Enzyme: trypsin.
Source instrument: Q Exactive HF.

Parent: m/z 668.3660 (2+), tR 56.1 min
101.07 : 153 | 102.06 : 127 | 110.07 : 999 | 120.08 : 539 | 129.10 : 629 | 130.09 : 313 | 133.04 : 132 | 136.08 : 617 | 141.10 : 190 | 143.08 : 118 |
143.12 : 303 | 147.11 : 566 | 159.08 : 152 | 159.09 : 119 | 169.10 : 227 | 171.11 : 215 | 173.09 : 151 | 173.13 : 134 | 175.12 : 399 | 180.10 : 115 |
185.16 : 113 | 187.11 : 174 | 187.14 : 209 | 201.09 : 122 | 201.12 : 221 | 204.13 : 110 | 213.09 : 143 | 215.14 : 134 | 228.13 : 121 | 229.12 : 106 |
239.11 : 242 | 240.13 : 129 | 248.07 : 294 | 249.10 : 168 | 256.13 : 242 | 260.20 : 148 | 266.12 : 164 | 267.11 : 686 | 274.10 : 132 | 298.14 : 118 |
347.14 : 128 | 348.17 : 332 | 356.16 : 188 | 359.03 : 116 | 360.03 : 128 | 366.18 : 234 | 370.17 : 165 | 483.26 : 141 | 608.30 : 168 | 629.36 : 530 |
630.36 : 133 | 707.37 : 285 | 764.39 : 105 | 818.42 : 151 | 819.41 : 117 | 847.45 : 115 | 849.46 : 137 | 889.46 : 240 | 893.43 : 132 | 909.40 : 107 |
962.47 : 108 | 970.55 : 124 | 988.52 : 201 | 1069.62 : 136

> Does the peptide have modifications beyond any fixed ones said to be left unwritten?
Negative.

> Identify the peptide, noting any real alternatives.
HEVLEVPASNIK (almost certain)

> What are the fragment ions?
147.11	y1
260.20	y2
629.36	y6
970.55	y9
1069.62	y10
267.11	b2
366.18	b3
608.30	b5
707.37	b6
129.10	y1-H2O
130.09	y1-NH3
249.10	b2-H2O
348.17	b3-H2O
239.11	a2
256.13	PAS internal
370.17	PASN internal
483.26	PASNI internal
102.06	immonium E
110.07	immonium H

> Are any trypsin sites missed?
No missed sites.